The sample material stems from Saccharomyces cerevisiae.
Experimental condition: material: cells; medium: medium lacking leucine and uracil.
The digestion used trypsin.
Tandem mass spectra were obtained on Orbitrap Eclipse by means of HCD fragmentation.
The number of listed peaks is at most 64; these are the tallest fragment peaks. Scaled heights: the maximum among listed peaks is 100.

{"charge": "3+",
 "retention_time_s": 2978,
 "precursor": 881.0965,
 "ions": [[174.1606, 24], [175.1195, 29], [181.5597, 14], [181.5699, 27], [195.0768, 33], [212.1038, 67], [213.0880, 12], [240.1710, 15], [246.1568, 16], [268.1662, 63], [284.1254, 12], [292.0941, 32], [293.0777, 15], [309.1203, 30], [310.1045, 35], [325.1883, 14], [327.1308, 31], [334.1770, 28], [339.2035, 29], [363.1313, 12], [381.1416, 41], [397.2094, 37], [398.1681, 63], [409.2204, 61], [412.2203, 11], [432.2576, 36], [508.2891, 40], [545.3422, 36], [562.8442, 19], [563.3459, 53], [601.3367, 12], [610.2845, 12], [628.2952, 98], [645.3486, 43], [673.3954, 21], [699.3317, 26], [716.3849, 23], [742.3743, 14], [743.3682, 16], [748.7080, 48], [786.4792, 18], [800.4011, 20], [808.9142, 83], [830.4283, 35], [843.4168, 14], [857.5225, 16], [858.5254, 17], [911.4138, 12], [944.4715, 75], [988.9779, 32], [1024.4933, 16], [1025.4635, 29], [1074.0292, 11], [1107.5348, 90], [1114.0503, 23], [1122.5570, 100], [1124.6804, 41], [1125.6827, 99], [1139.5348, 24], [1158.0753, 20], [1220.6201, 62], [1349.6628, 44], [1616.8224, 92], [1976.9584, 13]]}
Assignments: 175.1195: y1 +R, 246.1568: y2 +A, 409.2204: y3 +Y, 508.2891: y4 +V, 645.3486: y5 +H, 716.3849: y6 +A, 830.4283: y7 +N, 944.4715: y8 +N, 1107.5348: y9 +Y, 1220.6201: y10 +L, 1349.6628: y11 +E, 1616.8224: y13 +PK(ac), 808.9142: y13++, 1976.9584: y17, 988.9779: y17++, 1074.0292: y18++ +K(ac), 1122.5570: y19++ +P, 1158.0753: y20++ +A, 212.1038: b2 +NP, 327.1308: b3 +D, 398.1681: b4 +A, 1025.4635: b10, 800.4011: y13-NH3++, 1114.0503: y19-NH3++, 195.0768: b2-NH3, 309.1203: b3-H2O, 310.1045: b3-NH3, 381.1416: b4-NH3, 213.0880: internal-PD, 240.1710: internal-PK(ac)-CO, 268.1662: internal-PK(ac), 284.1254: internal-PDA, 325.1883: internal-PK(ac)G, 334.1770: internal-VYA, 339.2035: internal-APK(ac), 397.2094: internal-PK(ac)E, 412.2203: internal-PK(ac)GS, 628.2952: internal-PK(ac)GSTD
Putative peptide: NPDAPK(ac)GSTDPK(ac)ELYNNAHVYAR
ID confidence: 0.90
Mods: acetylation on K6 and acetylation on K12
Formula: C115H173N33O39
Mass error: +4.1 ppm
Matched intensity: 70%
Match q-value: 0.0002
Protein's organism: Saccharomyces cerevisiae
Neutral mass: 2640.268 Da
Stretches of unproven order: N1-P2, G7-D10, P11-K12